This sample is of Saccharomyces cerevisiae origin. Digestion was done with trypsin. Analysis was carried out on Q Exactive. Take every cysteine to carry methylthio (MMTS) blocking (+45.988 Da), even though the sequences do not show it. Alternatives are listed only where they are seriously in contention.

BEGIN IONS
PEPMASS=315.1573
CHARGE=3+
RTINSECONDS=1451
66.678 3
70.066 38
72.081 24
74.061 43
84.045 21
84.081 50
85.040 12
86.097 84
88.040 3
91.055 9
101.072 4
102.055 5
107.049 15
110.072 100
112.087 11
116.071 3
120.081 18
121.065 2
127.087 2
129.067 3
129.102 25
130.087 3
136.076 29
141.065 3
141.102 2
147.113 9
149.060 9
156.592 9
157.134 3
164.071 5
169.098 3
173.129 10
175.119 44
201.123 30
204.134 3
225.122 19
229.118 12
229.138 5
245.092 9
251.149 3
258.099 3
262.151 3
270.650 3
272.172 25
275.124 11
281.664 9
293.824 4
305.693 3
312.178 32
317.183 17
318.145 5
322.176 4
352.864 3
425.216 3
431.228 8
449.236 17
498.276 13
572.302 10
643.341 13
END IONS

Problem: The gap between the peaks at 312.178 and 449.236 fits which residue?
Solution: Observed difference: 137.058. Matching residue: histidine (H). Residue mass: 137.059.

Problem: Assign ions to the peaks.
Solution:
  86.097 Imm-L/I
  110.072 Imm-H
  112.087 Imm-R-NH3
  136.076 Imm-Y
  156.592 y(2)^2+
  175.119 y(1)
  225.122 y(3)^2+
  251.149 internal LH
  275.124 internal HH
  281.664 y(4)^2+
  293.824 parent-CH4SO^3+
  312.178 y(2)
  317.183 y(5)^2+
  318.145 b(3)-CH4SO
  431.228 y(3)-H2O
  449.236 y(3)

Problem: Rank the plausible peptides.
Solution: M(+15.99)YALHHR (high)

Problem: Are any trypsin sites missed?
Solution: No site was missed.